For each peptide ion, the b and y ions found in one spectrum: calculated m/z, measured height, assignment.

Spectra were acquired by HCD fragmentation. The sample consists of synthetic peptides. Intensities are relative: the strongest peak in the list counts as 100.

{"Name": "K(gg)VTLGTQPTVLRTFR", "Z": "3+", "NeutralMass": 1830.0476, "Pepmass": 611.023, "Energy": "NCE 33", "mz": [175.119,342.214,443.261,495.298,556.345,559.327,609.851,638.362,694.904,745.428,794.962,989.589], "intensity": [4,4,3,3,1,2,3,25,21,100,17,2], "label": ["y1","b2","b3","y8++","b4","y9++","y10++","y11++","y12++","y13++","y14++","y8"]}

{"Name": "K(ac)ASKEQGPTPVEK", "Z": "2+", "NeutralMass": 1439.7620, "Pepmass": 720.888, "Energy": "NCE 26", "mz": [147.113,242.150,276.155,329.182,375.224,457.277,472.277,485.254,533.780,556.801,583.314,586.320,600.317,635.836,647.836,670.377,714.378,727.398,771.400,855.457,969.500,984.500,1112.595,1165.621,1199.627,1294.664], "intensity": [24,37,46,27,4,5,100,4,6,5,21,29,55,23,29,14,38,48,15,18,85,46,11,33,50,28], "label": ["y1","b2","y2","b3","y3","b4","y4","b9++","b10++","y10++","b11++","b5","y11++","y12++","b12++","y6","b6","y7","b7","y8","b9","y9","y10","b11","y11","b12"]}

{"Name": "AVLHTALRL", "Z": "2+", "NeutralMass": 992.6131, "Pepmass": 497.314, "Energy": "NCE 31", "mz": [132.102,171.113,284.197,288.203,355.719,401.287,412.261,421.256,431.767,461.795,472.324,522.303,573.372,593.341,710.431,823.515], "intensity": [8,39,6,5,100,6,68,13,13,11,23,5,83,2,59,30], "label": ["y1","b2","b3","y2","y6++","y3","y7++","b4","b8++","y8++","y4","b5","y5","b6","y6","y7"]}

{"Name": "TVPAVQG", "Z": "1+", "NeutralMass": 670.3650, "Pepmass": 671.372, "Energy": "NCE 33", "mz": [201.123,204.098,298.176,303.166,369.213,471.256], "intensity": [7,33,5,32,16,100], "label": ["b2","y2","b3","y3","b4","y5"]}